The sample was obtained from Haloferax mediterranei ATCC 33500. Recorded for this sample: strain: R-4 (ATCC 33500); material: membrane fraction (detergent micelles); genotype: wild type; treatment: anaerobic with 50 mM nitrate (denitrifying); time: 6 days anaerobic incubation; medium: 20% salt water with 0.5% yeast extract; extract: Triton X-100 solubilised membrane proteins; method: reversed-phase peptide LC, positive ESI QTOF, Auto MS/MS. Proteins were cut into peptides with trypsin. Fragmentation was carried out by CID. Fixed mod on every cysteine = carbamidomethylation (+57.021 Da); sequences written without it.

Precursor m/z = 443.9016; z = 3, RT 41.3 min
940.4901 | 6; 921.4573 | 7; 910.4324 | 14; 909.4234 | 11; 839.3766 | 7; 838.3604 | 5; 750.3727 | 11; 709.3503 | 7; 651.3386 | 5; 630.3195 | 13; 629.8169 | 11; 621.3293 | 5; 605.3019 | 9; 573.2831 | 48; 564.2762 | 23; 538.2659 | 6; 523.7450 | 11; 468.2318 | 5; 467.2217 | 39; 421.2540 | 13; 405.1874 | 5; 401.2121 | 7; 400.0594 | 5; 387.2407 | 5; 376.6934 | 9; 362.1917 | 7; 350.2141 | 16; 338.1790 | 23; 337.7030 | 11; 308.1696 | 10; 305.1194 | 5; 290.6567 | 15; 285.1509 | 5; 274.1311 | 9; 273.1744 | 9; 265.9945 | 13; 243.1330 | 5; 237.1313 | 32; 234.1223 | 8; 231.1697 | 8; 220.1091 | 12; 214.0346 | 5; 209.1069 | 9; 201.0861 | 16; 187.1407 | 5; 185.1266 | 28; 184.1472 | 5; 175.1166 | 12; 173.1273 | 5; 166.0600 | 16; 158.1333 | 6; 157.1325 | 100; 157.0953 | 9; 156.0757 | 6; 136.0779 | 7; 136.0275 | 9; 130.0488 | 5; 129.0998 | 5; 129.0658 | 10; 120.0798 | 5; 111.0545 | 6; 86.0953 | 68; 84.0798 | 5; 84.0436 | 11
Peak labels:
immonium E-H2O: 84.0436
immonium L/I: 86.0953
immonium Y: 136.0779
a2: 157.1325
y1: 175.1166
b2: 185.1266
int AE: 201.0861
int VH: 237.1313
int EL: 243.1330
y4++: 290.6567
int VHA: 308.1696
y2: 338.1790
int IVH: 350.2141
b4: 421.2540
y3: 467.2217
y8++: 523.7450
y9-H2O++: 564.2762
y9++: 573.2831
b6: 621.3293
y10++: 629.8169
y10++ 13C: 630.3195
y5: 709.3503
b7: 750.3727
y7: 909.4234
Peptide: AIVHAEELEYR (confidence 90%)
Modified residues: none
Molecular formula: C59H92N16O19
Intensity explained: 65%
Cleavages seen: 9 of 10
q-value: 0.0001
Protein match: Histidine kinase (kinA6, I3R9Y4)
Position in protein: 150-160
Taxon: Haloferax mediterranei
Precursor neutral mass: 1328.683 Da
Order not fixed by the main ion series: A5-E6